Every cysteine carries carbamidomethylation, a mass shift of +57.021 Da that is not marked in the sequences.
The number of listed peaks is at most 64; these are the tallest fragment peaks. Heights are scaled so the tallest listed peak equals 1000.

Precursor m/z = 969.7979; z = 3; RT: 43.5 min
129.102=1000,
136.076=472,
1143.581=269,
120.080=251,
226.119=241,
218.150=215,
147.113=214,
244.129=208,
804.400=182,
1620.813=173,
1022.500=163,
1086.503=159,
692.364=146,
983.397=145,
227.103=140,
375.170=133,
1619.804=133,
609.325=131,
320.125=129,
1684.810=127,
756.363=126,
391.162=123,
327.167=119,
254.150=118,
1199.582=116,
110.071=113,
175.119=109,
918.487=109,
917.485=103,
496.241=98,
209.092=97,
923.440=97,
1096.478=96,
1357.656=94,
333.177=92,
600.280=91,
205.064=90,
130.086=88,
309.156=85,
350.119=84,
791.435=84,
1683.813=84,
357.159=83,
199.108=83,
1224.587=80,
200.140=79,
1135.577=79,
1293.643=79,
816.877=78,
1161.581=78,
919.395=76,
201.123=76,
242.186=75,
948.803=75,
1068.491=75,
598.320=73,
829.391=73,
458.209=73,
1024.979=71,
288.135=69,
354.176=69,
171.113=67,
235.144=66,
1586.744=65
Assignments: y(1) +K = 147.113, y(2) +A = 218.150, y(3) +D = 333.177, y(4) +Y = 496.241, y(5) +L = 609.325, y(6) +M(+15.99) = 756.363, y(9) +CAV = 1086.503, y(10) +I = 1199.582, y(12) +SA = 1357.656, y(14) +TQ = 1586.744, y(15) +P = 1683.813, b(2) +DK = 244.129, b(3) +M = 375.170, b(9) = 983.397, b(10) +I = 1096.478, b(11) +K = 1224.587, y(1)-H2O = 129.102, y(1)-NH3 = 130.086, y(2)-H2O = 200.140, y(2)-NH3 = 201.123, y(6)-CH4SO = 692.364, y(7)-CH4SO = 791.435, y(9)-CH4SO = 1022.500, y(9)-H2O = 1068.491, y(10)-CH4SO = 1135.577, y(15)-CH4SO = 1619.804, b(2)-H2O = 226.119, b(2)-NH3 = 227.103, b(3)-H2O = 357.159, b(4)-CH4SO = 458.209, b(6)-CH4SO = 600.280, b(9)-CH4SO = 919.395, int. AV = 171.113, int. PT = 199.108, int. IK = 242.186, int. PTQ-H2O = 309.156, int. GFD = 320.125, int. PTQ = 327.167, int. MM(+15.99)A = 350.119, int. AGFD = 391.162, int. PTQSAI = 598.320, imm. F = 120.080, imm. Y = 136.076, y(15)-CH4SO 13C = 1620.813, y(15) 13C = 1684.810
Rank 1: DKMM(+15.99)AAGFDIKPTQSAICAVM(+15.99)LYDAK, 95%
PTMs: oxidation on M4 and oxidation on M21; Monoisotopic mass: 2906.3686 Da; Precursor mass error: +1.1 ppm; Matched intensity: 77%; Backbone bonds with an ion: 15 of 25; Protein: 2-amino-3-ketobutyrate coenzyme A ligase (kbl, A0A2G9II59); Protein positions: 308-333; Measured neutral mass: 2906.372 Da

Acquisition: Species of origin: Prevotella intermedia ATCC 25611 = DSM 20706. Experimental condition: strain: ATCC 25611; medium: brain-heart infusion and tryptic soy broth with hemin, vitamin K and cysteine; time: 24 h growth. Peptides were produced with trypsin as the protease. The instrument in this experiment was Orbitrap Fusion Lumos.